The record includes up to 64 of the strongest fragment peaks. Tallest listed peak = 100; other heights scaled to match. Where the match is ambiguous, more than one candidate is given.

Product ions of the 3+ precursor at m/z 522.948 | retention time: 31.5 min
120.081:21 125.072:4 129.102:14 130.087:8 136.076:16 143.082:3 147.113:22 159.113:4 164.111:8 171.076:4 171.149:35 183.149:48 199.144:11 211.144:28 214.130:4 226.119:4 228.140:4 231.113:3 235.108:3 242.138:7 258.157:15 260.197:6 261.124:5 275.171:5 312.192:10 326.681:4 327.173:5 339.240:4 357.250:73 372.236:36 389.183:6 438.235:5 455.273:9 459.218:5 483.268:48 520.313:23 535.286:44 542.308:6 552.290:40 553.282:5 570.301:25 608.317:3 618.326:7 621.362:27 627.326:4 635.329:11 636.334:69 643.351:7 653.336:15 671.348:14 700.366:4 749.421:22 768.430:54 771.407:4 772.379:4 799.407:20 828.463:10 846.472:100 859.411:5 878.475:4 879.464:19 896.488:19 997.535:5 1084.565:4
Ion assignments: y1 +K 147.113; y2 +L 260.197; y3 +P 357.250; y4 +Y 520.313; y5 +T 621.362; y6 +F 768.430; y7 +Q 896.488; y8 +T 997.535; y9 +S 1084.565; b2 +RT 258.157; b4 +PQ 483.268; b4²⁺ 242.138; b5 +S 570.301; b6 +T 671.348; b7 +Q 799.407; y1-H2O 129.102; y1-NH3 130.087; y3-H2O 339.240; y7-H2O 878.475; y7-NH3 879.464; b5-H2O 552.290; b6-H2O 653.336; b6-H2O²⁺ 327.173; a4 455.273; a5 542.308; a6 643.351; a7 771.407; int PL-CO 183.149; int PL 211.144; int PQ 226.119; int YP 261.124; F immonium 120.081; Y immonium 136.076
Candidate: RTPQSTQFTYPLK
Confidence in the match: near certain, 99%
Modified residues: none; Elemental formula: C71H111N19O21; Matched intensity: 58%; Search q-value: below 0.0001; Protein: Nucleoporin NUP37 (SMACR_12120, A0A8S8ZJ34); Taxon: Sordaria macrospora; Order taken from the database: R1-T2, P3-Q4
Likely also present: VVPITPYQK (2+, m/z 522.81): b2 199.144; y2 275.171; y3 438.235; y4 535.286; y5 636.334; y6 749.421; y7 846.472

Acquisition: Species of origin: Sordaria macrospora. Recorded for this sample: strain: R19027 (wild type); genotype: wild type; genome: PRJNA391581; material: mycelium; time: 7 days; medium: BMM liquid medium; method: trypsin digestion, pH 8. Peptides were generated by digestion with trypsin.